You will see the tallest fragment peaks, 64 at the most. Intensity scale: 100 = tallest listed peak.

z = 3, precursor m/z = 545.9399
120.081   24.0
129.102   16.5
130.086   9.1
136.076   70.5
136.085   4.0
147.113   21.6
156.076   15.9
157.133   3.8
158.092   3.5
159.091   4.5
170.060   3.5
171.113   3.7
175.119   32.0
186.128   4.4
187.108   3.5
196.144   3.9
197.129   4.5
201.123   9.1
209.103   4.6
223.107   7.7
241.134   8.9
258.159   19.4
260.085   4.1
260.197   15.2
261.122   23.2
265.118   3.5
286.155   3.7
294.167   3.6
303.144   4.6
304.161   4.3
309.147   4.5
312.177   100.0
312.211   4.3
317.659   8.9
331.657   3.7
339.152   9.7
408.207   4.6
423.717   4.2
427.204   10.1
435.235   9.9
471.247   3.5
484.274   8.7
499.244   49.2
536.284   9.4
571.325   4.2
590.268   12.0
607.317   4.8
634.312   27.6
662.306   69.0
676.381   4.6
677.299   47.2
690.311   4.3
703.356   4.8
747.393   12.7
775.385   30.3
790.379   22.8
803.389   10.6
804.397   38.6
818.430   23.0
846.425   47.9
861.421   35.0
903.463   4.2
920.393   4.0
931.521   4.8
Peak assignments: y1 +R (175.12), y2 +H (312.18), y3 +D (427.20), y4 +Y (590.27), y5 +S (677.30), y5 2+ (339.15), y6 +L (790.38), y7 +A (861.42), b4 (499.24), b5 +Y (662.31), b5 2+ (331.66), b6 +L (775.39), b7 +A (846.43), b7 2+ (423.72), y1-NH3 (158.09), y2-H2O (294.17), a4 (471.25), a5 (634.31), a6 (747.39), a7 (818.43), int(LS) (201.12), Imm-Y (136.08)
Sequence: RPMNYLALSYDHR (very high, 99%)
Error: -0.5 ppm
Backbone bonds with an ion: 9 of 12
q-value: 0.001
Precursor neutral mass: 1634.798 Da
Residues the ladder does not order: R1-N4

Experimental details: enzyme=trypsin. Spectra were acquired on Q Exactive.